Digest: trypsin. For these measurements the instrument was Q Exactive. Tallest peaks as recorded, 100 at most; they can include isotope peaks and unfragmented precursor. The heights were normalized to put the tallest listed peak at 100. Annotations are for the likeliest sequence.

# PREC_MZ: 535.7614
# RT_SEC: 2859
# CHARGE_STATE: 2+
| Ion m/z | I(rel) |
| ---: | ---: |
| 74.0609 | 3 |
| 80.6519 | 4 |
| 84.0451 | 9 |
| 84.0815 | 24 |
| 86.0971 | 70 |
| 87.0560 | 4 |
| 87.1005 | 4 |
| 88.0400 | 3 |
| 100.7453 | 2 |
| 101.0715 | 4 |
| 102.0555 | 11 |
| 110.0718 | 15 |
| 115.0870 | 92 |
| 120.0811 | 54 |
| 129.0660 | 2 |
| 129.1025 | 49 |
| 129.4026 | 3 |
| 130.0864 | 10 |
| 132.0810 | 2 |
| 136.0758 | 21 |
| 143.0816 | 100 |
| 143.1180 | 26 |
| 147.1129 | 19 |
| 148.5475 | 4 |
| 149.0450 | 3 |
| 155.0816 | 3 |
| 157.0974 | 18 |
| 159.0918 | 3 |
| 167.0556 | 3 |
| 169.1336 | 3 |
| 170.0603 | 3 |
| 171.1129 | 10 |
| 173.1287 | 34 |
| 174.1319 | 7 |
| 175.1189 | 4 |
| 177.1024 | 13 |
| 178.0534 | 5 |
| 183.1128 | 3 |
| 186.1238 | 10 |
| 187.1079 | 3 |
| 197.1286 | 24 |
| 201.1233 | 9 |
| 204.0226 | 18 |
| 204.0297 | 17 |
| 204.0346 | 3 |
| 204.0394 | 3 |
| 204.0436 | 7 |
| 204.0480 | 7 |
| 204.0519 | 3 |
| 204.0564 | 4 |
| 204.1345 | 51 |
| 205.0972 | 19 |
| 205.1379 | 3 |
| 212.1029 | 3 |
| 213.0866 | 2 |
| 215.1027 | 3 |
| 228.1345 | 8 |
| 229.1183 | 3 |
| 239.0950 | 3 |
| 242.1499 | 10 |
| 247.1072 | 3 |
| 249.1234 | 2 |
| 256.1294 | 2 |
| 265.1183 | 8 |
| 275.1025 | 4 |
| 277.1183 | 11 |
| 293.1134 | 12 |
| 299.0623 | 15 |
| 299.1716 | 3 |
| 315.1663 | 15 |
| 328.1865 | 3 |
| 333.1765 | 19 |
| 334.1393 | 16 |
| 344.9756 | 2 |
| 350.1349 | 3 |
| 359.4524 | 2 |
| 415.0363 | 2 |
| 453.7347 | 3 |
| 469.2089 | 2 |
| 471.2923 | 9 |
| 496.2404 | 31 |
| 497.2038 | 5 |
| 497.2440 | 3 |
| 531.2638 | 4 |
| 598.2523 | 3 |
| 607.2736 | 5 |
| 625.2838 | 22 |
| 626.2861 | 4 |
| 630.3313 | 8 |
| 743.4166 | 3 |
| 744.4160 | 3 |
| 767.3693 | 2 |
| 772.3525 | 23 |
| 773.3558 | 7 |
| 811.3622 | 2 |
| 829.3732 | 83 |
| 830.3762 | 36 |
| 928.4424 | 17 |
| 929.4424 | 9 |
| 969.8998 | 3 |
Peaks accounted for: y1 = 147.1129 | y2 = 204.1345 | y3 = 333.1765 | y4 = 496.2404 | y5 = 625.2838 | y6 = 772.3525 | y7 = 829.3732 | y8 = 928.4424 | b2 = 143.0816 | b3 = 242.1499 | b4 = 299.1716 | y1-H2O = 129.1025 | y1-NH3 = 130.0864 | y2-H2O = 186.1238 | y2-NH3 = 187.1079 | y3-H2O = 315.1663 | y5-H2O = 607.2736 | y7-H2O = 811.3622 | a2 = 115.0870 | internal AV-CO = 143.1180 | internal VG = 157.0974 | internal AV = 171.1129 | internal GF-CO = 177.1024 | internal GF = 205.0972 | internal AVG = 228.1345 | internal FE-CO = 249.1234 | internal EY-CO = 265.1183 | internal EY-H2O = 275.1025 | internal FE = 277.1183 | internal EY = 293.1134 | internal GFE = 334.1393 | internal YEG = 350.1349 | internal GFEY = 497.2038 | imm E-H2O = 84.0451 | imm K-NH3 = 84.0815 | imm E = 102.0555 | imm F = 120.0811 | imm Y = 136.0758 | y2 iso1 = 205.1379 | y4 iso1 = 497.2440 | y5 iso1 = 626.2861 | y6 iso1 = 773.3558 | y7 iso1 = 830.3762 | y8 iso1 = 929.4424
Likeliest peptide: AAVGFEYEGK
Assignment confidence: confident, 99%
Other possibilities: -
Modified residues: none; Calculated monoisotopic mass: 1069.5080 Da; Share of listed intensity explained: 71%; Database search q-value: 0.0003; Order not shown by the fragments: none